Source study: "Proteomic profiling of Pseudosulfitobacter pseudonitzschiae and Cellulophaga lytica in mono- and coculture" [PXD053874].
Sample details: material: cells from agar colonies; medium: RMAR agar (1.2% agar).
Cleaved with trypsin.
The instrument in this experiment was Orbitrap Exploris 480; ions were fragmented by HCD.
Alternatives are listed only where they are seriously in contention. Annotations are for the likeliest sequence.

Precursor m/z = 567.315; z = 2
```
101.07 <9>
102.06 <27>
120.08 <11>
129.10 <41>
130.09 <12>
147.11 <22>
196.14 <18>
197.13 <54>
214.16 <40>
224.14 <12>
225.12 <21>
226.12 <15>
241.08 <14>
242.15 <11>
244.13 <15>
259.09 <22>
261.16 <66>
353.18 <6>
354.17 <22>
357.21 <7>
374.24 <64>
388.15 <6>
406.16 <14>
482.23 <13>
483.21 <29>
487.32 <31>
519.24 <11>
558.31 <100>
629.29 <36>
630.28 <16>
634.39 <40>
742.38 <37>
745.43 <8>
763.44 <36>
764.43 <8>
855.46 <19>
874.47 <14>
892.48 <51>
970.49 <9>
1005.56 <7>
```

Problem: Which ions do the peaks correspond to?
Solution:
y1 +K: 147.11
y2 +N: 261.16
y3 +L: 374.24
y4 +I: 487.32
y5 +F: 634.39
y6 +E: 763.44
y7 +E: 892.48
y8 +L: 1005.56
b2 +QL: 242.15
y1-H2O: 129.10
y1-NH3: 130.09
y2-NH3: 244.13
y3-NH3: 357.21
y6-H2O: 745.43
y7-H2O: 874.47
b2-H2O: 224.14
b2-NH3: 225.12
b3-H2O: 353.18
b3-NH3: 354.17
b4-H2O: 482.23
b4-NH3: 483.21
b5-H2O: 629.29
b5-NH3: 630.28
b6-H2O: 742.38
b7-H2O: 855.46
b8-NH3: 970.49
a1: 101.07
a2: 214.16
precursor-H2O++: 558.31
int(EE-H2O): 241.08
int(EE): 259.09
int(EEF-H2O): 388.15
int(EEF): 406.16
int(LEEF): 519.24
Imm-E: 102.06
Imm-F: 120.08

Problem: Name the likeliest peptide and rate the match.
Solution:
1. QLEEFILNK (99%)

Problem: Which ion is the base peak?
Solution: The ion precursor-H2O++ gives the peak at m/z 558.31; it corresponds to the whole peptide after loss of water.

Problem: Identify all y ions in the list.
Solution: y1, y2, y3, y4, y5, y6, y7 and y8.

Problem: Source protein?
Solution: 1-(5-phosphoribosyl)-5-[(5-phosphoribosylamino)methylideneamino] imidazole-4-carboxamide isomerase (hisA, F0RCN9, Cellulophaga lytica), residues 234 to 242.

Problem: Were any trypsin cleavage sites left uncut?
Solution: No missed sites.